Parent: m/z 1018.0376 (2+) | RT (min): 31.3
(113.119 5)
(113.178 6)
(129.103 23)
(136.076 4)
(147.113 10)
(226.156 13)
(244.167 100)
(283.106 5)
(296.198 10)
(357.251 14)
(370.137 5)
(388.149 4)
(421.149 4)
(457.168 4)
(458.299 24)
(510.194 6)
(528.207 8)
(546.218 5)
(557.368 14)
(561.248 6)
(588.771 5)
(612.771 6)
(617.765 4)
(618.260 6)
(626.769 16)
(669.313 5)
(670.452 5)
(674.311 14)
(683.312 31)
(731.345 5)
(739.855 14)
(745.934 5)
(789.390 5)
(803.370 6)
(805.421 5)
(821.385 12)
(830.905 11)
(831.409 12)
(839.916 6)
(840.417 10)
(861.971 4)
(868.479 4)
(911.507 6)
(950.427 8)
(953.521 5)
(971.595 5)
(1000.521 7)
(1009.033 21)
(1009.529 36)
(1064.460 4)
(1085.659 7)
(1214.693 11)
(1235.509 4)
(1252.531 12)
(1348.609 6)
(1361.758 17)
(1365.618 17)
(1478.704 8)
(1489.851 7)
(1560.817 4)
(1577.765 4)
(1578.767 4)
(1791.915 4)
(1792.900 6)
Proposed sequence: EGNSSAKFENGMLIVTLPK
ID confidence: secure
Modified residues: none
Mass error: +7.4 ppm
Share of listed intensity explained: 84%
Observed mass: 2034.061 Da
Residues the ladder does not order: G2-S4, S5-A6
Fragment ions: 129.103 = y1-H2O, 147.113 = y1, 226.156 = y2-H2O, 244.167 = y2, 283.106 = b3-H2O, 357.251 = y3, 370.137 = b4-H2O, 388.149 = b4, 457.168 = b5-H2O, 458.299 = y4, 528.207 = b6-H2O, 546.218 = b6, 557.368 = y5, 561.248 = b11(2+), 617.765 = b12-H2O(2+), 618.260 = b12-NH3(2+), 626.769 = b12(2+), 670.452 = y6, 674.311 = b7, 683.312 = b13(2+), 731.345 = b14-NH3(2+), 739.855 = b14(2+), 789.390 = b15(2+), 803.370 = b8-H2O, 821.385 = b8, 830.905 = b16-H2O(2+), 831.409 = b16-H2O(2+)+i, 839.916 = b16(2+), 840.417 = b16(2+)+i, 950.427 = b9, 953.521 = y18(2+), 971.595 = y9, 1009.033 = precursor-H2O(2+), 1009.529 = precursor-NH3(2+), 1064.460 = b10, 1214.693 = y11, 1235.509 = b12-NH3, 1252.531 = b12, 1361.758 = y12, 1365.618 = b13, 1478.704 = b14, 1489.851 = y13, 1577.765 = b15, 1578.767 = b15+i, 1791.915 = b17

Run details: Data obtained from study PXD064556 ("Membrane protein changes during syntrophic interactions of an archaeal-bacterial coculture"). The study covers Nitratidesulfovibrio vulgaris str. Hildenborough and Methanococcus maripaludis S2. Experimental condition: material: whole cells; medium: CCMA medium, anaerobic, 37 °C; time: stationary phase. Proteins were subjected to digestion with trypsin. Precursors were fragmented using HCD; instrument: Orbitrap Exploris 480.